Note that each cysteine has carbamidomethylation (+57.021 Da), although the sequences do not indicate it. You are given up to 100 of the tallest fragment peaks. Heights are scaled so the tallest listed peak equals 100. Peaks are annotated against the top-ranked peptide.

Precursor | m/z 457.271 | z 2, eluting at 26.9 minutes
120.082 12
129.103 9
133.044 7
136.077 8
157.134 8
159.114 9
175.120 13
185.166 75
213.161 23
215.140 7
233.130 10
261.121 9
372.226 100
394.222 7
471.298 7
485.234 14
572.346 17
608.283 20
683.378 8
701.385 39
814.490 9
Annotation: 129.103: y1-H2O, 185.166: a2, 213.161: b2, 372.226: y4, 471.298: y5, 572.346: y6, 683.378: y7-H2O, 701.385: y7
Leading candidate: VLETVPGAK
Confidence: 99%
Modifications: none | Formula: C41H72N10O13 | Backbone bonds with an ion: 4 of 8 | Measured neutral mass: 912.527 Da | Residues the ladder does not order: V1-L2, P6-K9

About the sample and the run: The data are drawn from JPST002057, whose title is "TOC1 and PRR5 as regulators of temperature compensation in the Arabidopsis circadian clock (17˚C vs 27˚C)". The sample was prepared from Arabidopsis thaliana. Proteolysis was carried out with trypsin. Note that the data were acquired on Orbitrap Exploris 480 with HCD fragmentation.